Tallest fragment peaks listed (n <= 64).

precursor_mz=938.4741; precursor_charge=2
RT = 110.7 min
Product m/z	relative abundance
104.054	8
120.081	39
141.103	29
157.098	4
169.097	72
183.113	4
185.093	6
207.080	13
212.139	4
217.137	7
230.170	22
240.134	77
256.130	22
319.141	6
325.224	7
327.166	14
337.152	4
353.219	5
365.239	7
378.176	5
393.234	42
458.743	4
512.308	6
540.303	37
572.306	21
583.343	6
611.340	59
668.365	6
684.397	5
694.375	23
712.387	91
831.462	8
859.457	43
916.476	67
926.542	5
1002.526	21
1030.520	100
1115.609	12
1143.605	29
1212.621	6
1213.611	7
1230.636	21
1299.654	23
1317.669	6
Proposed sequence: (tmt)-YFATFGNLSSPAAIMG
Confidence: 0.99
Not ruled out: none in contention
PTMs: a TMT 6/10/11-plex tag on the N-terminus; Theoretical neutral mass: 1874.9440 Da; Explained intensity: 93%; Backbone bonds with an ion: 11 of 15; Measured neutral mass: 1874.934 Da; Termini: one end was not made by the enzyme; Residues the ladder does not order: P11-I14, M15-G16
Ion assignments: 207.080 -> y2 | 393.234 -> b1 | 540.303 -> b2 | 611.340 -> b3 | 712.387 -> b4 | 859.457 -> b5 | 916.476 -> b6 | 1030.520 -> b7 | 1143.605 -> b8 | 1230.636 -> b9 | 1317.669 -> b10 | 694.375 -> b4-H2O | 1212.621 -> b9-H2O | 1213.611 -> b9-NH3 | 1299.654 -> b10-H2O | 365.239 -> a1 | 512.308 -> a2 | 583.343 -> a3 | 684.397 -> a4 | 831.462 -> a5 | 1002.526 -> a7 | 1115.609 -> a8 | 141.103 -> internal PA-CO | 157.098 -> internal SP-CO | 169.097 -> internal PA | 185.093 -> internal SP | 240.134 -> internal PAA | 256.130 -> internal SPA | 319.141 -> internal FGN | 327.166 -> internal SPAA | 353.219 -> internal PAAI | 104.054 -> imm M | 120.081 -> imm F | 230.170 -> tag ion

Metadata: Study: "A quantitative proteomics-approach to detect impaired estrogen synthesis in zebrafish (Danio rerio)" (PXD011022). Sample: Danio rerio. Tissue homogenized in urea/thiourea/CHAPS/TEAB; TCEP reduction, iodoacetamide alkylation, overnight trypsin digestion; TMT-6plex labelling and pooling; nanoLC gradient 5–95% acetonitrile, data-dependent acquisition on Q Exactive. The sample: material: liver; time: 21 days exposure. Proteins were cut into peptides with trypsin. Analysis was carried out on Q Exactive.